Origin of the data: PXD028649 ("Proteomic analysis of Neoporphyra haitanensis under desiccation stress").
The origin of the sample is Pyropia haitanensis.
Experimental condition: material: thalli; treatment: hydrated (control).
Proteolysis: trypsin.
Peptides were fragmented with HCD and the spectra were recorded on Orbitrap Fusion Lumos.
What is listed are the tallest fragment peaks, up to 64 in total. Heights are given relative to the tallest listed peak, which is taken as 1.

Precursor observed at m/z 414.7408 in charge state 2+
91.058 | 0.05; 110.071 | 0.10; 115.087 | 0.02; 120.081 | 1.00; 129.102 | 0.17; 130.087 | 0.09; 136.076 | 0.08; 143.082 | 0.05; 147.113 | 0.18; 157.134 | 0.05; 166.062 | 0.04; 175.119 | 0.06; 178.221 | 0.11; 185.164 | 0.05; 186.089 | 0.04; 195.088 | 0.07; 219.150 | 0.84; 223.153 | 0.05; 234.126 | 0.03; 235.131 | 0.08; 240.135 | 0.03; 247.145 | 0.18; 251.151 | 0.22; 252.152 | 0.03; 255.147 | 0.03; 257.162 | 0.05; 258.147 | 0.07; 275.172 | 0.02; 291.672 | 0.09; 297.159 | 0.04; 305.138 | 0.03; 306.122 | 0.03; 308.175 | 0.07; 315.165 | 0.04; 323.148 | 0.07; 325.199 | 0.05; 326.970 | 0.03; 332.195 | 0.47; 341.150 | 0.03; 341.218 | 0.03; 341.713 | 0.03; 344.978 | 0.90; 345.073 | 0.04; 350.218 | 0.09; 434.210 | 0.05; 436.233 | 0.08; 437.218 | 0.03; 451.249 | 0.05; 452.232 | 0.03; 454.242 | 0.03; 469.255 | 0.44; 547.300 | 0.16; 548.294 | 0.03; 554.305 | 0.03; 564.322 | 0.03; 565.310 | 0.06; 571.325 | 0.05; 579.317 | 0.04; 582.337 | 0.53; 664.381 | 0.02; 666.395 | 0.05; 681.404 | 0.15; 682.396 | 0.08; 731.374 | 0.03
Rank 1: FVLHGQK
Conf.: near certain, 99%
Mods: none
Chemical formula: C39H61N11O9
Monoisotopic mass: 827.4654 Da
Precursor mass error: +2.0 ppm
Share of listed intensity explained: 68%
Backbone bonds with an ion: 6 of 6
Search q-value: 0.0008
Residues the ladder does not order: none
Fragment matches:
91.058 | 0.05 (?); 110.071 | 0.10 (immonium H); 115.087 | 0.02 (?); 120.081 | 1.00 (immonium F); 129.102 | 0.17 (y1-H2O); 130.087 | 0.09 (y1-NH3); 136.076 | 0.08 (?); 143.082 | 0.05 (?); 147.113 | 0.18 (y1); 157.134 | 0.05 (?); 166.062 | 0.04 (?); 175.119 | 0.06 (?); 178.221 | 0.11 (?); 185.164 | 0.05 (?); 186.089 | 0.04 (int GQ); 195.088 | 0.07 (int HG); 219.150 | 0.84 (a2); 223.153 | 0.05 (?); 234.126 | 0.03 (?); 235.131 | 0.08 (y4++); 240.135 | 0.03 (?); 247.145 | 0.18 (b2); 251.151 | 0.22 (int LH); 252.152 | 0.03 (?); 255.147 | 0.03 (?); 257.162 | 0.05 (y2-H2O); 258.147 | 0.07 (y2-NH3); 275.172 | 0.02 (y2); 291.672 | 0.09 (y5++); 297.159 | 0.04 (?); 305.138 | 0.03 (?); 306.122 | 0.03 (?); 308.175 | 0.07 (int LHG); 315.165 | 0.04 (y3-NH3); 323.148 | 0.07 (int HGQ); 325.199 | 0.05 (?); 326.970 | 0.03 (?); 332.195 | 0.47 (y3); 341.150 | 0.03 (?); 341.218 | 0.03 (?); 341.713 | 0.03 (?); 344.978 | 0.90 (?); 345.073 | 0.04 (?); 350.218 | 0.09 (int VLH); 434.210 | 0.05 (?); 436.233 | 0.08 (int LHGQ); 437.218 | 0.03 (?); 451.249 | 0.05 (?); 452.232 | 0.03 (y4-NH3); 454.242 | 0.03 (?); 469.255 | 0.44 (y4); 547.300 | 0.16 (?); 548.294 | 0.03 (?); 554.305 | 0.03 (b5); 564.322 | 0.03 (?); 565.310 | 0.06 (y5-NH3); 571.325 | 0.05 (?); 579.317 | 0.04 (?); 582.337 | 0.53 (y5); 664.381 | 0.02 (y6-NH3); 666.395 | 0.05 (?); 681.404 | 0.15 (y6); 682.396 | 0.08 (?); 731.374 | 0.03 (?)